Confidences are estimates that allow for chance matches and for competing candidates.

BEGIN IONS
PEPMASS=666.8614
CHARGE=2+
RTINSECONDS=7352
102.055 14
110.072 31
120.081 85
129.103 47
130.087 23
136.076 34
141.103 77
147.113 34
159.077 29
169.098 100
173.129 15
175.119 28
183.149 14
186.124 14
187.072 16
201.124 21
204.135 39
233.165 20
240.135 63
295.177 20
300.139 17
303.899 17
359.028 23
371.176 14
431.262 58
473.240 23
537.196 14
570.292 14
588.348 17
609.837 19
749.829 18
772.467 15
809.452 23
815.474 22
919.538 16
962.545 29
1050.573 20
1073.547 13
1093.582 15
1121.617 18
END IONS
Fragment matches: 169.098 [b2]; 120.081 [imm. F]; 141.103 [a2]; 240.135 [b3]; 129.103 [y1-H2O]; 204.135 [y2]; 147.113 [y1]; 962.545 [y8]; 130.087 [y1-NH3]; 815.474 [y7]; 300.139 [internal PAM]; 588.348 [y5]; 1093.582 [y9]; 186.124 [y2-H2O]; 371.176 [b4]
Plausible peptides:
1. APAMFNIRN(deam)IGK, 0.65
2. APAMFNIR(cit)NIGK, 0.30
Source protein: Small ribosomal subunit protein eS1 (RPS3A, P61247)

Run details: The sample derives from Homo sapiens. Conditions of this sample: material: stimulated saliva; extract: LysC and trypsin digest; method: nano-LC C18 reversed phase, Q Exactive HF, top12 DDA HCD. The peptides come from proteins digested with trypsin. The spectra were recorded with HCD fragmentation.